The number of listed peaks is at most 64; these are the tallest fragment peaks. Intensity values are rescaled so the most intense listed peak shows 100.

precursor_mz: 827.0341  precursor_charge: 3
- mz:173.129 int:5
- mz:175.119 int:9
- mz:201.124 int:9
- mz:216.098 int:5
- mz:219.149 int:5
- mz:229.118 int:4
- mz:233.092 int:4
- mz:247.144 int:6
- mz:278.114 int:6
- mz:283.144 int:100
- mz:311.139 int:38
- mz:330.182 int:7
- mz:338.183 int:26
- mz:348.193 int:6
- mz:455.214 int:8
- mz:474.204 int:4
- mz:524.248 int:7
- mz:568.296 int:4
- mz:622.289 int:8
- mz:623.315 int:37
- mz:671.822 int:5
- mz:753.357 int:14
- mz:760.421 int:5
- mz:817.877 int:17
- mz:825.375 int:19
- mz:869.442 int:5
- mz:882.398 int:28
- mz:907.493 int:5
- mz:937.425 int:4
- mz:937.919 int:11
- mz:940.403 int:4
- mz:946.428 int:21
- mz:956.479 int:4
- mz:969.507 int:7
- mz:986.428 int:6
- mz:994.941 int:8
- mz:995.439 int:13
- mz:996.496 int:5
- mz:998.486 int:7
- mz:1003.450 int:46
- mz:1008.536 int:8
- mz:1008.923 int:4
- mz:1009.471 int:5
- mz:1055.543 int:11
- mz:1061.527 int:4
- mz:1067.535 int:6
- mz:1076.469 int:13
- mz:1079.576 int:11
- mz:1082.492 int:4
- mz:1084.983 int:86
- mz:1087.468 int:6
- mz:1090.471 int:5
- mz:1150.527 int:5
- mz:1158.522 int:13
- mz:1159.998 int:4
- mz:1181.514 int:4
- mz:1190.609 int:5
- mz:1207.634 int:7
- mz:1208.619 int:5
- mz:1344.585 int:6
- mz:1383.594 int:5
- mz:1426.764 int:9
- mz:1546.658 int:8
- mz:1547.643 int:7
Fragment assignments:
y1 +R 175.12
y2 +Y 338.18
y4 +GE 524.25
y5 +V 623.32
y7 +SD 825.38
y8 +D 940.40
y9 +F 1087.47
y10^2 +R 622.29
y11^2 +V 671.82
y12^2 +Y 753.36
y13^2 +E 817.88
y14^2 +E 882.40
y15^2 +Q 946.43
y16^2 +N 1003.45
y17^2 +Y 1084.98
y18^2 +F 1158.52
b2 +YF 311.14
b3 +Y 474.20
y15-H2O^2 937.43
y15-NH3^2 937.92
y16-NH3^2 994.94
y17-NH3^2 1076.47
a2 283.14
internal YN 278.11
y16-NH3^2 iso1 995.44
Suggested sequence: YFYNQEEYVRFDSDVGEYR
Certainty: firm, 99%
Molecular formula: C113H151N27O37 | Monoisotopic mass: 2478.0764 Da | Precursor error: +1.6 ppm | Intensity explained: 70% | Precursor neutral mass: 2478.080 Da | Order not fixed by the main ion series: S13-D14, G16-E17

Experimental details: Sample from Homo sapiens. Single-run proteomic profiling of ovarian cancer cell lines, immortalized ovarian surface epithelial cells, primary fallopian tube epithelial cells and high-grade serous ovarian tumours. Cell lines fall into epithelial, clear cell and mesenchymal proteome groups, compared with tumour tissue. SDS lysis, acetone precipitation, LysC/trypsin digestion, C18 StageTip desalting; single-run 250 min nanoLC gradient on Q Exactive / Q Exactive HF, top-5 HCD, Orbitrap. Sample details: material: high-grade serous ovarian tumour tissue; clinical group: high-grade serous ovarian cancer. Which fragmentation method? HCD.